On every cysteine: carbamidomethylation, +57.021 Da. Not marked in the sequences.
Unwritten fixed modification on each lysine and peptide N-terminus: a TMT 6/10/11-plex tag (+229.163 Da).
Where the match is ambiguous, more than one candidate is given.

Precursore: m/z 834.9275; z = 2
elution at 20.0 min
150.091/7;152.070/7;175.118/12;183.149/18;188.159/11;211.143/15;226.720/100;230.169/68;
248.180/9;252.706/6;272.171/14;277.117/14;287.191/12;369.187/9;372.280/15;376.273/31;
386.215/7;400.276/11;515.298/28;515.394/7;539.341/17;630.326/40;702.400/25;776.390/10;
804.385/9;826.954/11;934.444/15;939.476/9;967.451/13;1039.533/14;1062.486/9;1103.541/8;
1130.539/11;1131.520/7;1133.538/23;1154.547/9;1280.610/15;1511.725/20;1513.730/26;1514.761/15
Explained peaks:
* 230.17 = tag ion
* 630.33 = b4+
* 376.27 = y1+
* 515.30 = b3+
* 702.40 = y3+
* 539.34 = y2+
* 372.28 = a2+
* 1039.53 = y6+
* 967.45 = b7+
* 287.19 = b1+
* 400.28 = b2+
* 1130.54 = b8+
* 776.39 = a6+
* 804.39 = b6+
* 1154.55 = y7+
Proposed peptide: GIDDSSYYYK - 0.99
Mods: only the fixed ones
Molecular formula: C71[13C]8H115N13[15N]2O24
Error: -2.6 ppm
Share of listed intensity explained: 44%
Stretches of unproven order: none

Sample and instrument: The analysed material came from Arabidopsis thaliana. Sample conditions: material: whole seedlings. Protease used: trypsin. Recorded with HCD fragmentation (instrument: Q Exactive).